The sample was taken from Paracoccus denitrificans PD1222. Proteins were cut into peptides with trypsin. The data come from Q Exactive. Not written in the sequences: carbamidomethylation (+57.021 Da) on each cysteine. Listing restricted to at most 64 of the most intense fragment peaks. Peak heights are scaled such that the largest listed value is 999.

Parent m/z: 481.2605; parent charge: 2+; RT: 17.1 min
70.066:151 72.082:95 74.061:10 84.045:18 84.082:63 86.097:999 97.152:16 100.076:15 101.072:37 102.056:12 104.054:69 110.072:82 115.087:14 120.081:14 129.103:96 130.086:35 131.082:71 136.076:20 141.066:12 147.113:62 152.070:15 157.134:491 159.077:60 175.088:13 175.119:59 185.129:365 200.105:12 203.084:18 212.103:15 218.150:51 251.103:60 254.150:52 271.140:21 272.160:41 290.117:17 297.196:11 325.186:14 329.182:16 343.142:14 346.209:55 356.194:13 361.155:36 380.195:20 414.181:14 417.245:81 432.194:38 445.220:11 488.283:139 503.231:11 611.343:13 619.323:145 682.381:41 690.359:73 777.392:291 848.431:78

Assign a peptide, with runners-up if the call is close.
#1 LASAMAAQAK: 0.99

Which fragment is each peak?
147.113: y(1), 218.150: y(2), 346.209: y(3), 417.245: y(4), 488.283: y(5), 619.323: y(6), 690.359: y(7), 777.392: y(8), 848.431: y(9), 185.129: b(2), 272.160: b(3), 129.103: y(1)-H2O, 130.086: y(1)-NH3, 329.182: y(3)-NH3, 380.195: y(8)-H2O(2+), 254.150: b(3)-H2O, 325.186: b(4)-H2O, 157.134: a(2), 131.082: AS-CO internal, 141.066: AS-H2O internal, 159.077: AS internal, 175.088: AM-CO internal, 203.084: AM internal, 271.140: AAQ internal, 290.117: SAM internal, 361.155: ASAM internal, 84.045: imm(Q-NH3), 84.082: imm(K-NH3), 86.097: imm(L/I), 101.072: imm(Q), 104.054: imm(M)

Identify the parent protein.
NAD(+) hydrolase PdTIR (Pden_0113, A1AY86), residues 36 to 45.